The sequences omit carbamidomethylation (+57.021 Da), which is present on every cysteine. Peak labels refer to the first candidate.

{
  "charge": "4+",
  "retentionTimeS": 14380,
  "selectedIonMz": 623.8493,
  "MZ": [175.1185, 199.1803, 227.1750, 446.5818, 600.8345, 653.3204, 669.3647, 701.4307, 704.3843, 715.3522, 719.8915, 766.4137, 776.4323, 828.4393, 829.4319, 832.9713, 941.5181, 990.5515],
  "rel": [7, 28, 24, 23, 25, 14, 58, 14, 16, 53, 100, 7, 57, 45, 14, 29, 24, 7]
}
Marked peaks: 175.1185 -> y1, 199.1803 -> int LI-CO, 227.1750 -> int LI, 446.5818 -> y12+++, 600.8345 -> y11++, 669.3647 -> y12++, 704.3843 -> b12++, 715.3522 -> b6, 719.8915 -> y13++, 776.4323 -> y14++, 828.4393 -> b7, 832.9713 -> y15++, 941.5181 -> b8
Possible identities:
1) ERNMALILITHDLAVVAETARR (prob. 90%)
Mods: none
Molecular formula: C107H186N34O32S
Calculated monoisotopic mass: 2491.3693 Da
Mass error: -0.5 ppm
Bonds covered: 8 of 21
From protein: ABC-type dipeptide transporter (dppD, Q88PH1)
Species: Pseudomonas putida

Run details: This one is from Pseudomonas putida KT2440. Sample details: strain: PaW85 (KT2440 isogenic); material: whole cells; genotype: truA deletion; medium: M9 glucose + casamino acids; time: mid-log phase. For digestion, trypsin was used. Analysis was carried out on LTQ Orbitrap XL.